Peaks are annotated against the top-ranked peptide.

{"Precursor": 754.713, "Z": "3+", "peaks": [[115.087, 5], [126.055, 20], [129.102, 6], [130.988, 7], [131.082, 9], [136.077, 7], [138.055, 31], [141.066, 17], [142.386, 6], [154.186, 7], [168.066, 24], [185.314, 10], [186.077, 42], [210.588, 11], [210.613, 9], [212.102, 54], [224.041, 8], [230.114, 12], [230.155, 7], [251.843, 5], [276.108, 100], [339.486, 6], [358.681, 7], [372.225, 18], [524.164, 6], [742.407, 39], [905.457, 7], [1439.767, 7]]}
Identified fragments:
129.102  y1-H2O+
131.082  a2+
136.077  Y immonium
141.066  b2-H2O+
212.102  b3-H2O+
230.114  b3+
372.225  y3+
742.407  y7+
905.457  y8+
Candidate: GTAASISPAEKQDTYPVSSPQK
Confidence: 0.60
Precursor neutral mass: 2261.117 Da

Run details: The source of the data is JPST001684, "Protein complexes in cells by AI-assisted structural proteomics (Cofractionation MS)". The sample is from Bacillus subtilis subsp. subtilis str. 168. Sample conditions: strain: 168. Cleavage enzyme: trypsin. Which instrument? Q Exactive.